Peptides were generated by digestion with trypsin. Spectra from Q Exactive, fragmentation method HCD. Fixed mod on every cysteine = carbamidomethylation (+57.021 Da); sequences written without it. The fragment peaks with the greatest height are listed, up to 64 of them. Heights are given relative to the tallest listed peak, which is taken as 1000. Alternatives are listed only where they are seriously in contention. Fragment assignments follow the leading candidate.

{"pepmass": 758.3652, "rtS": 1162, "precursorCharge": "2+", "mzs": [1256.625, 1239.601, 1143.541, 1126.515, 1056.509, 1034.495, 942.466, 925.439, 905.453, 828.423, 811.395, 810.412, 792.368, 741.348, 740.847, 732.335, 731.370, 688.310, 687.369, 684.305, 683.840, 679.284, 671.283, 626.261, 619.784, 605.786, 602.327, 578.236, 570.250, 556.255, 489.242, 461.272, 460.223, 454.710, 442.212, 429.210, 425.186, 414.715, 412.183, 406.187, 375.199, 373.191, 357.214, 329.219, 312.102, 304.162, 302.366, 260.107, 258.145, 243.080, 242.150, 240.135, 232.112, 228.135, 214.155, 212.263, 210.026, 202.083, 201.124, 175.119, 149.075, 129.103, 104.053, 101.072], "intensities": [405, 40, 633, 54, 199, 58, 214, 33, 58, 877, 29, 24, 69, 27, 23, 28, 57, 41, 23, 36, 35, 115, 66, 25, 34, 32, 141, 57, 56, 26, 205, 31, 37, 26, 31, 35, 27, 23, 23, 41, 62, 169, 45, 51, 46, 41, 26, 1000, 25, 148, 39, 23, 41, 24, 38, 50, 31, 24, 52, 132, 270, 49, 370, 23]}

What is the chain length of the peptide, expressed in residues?
13 residues in total.

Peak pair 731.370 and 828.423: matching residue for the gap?
The spacing of 97.053 matches proline (P), whose residue mass is 97.053.

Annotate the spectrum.
175.12 [y1] | 304.16 [y2] | 375.20 [y3] | 489.24 [y4] | 602.33 [y5] | 731.37 [y6] | 828.42 [y7] | 414.72 [y7(2+)] | 942.47 [y8] | 1056.51 [y9] | 1143.54 [y10] | 1256.63 [y11] | 260.11 [b2] | 373.19 [b3] | 460.22 [b4] | 688.31 [b6] | 810.41 [y7-H2O] | 811.40 [y7-NH3] | 925.44 [y8-NH3] | 1126.52 [y10-NH3] | 1239.60 [y11-NH3] | 683.84 [y12-H2O(2+)] | 243.08 [b2-NH3] | 442.21 [b4-H2O] | 556.26 [b5-H2O] | 671.28 [b6-NH3] | 232.11 [a2] | 201.12 [IS internal] | 202.08 [SN internal] | 214.16 [QI-CO internal] | 228.14 [IN internal] | 242.15 [QI internal] | 429.21 [ISNN internal] | 101.07 [imm. Q] | 104.05 [imm. M]

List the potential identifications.
1. MQISNNPEINAER	very high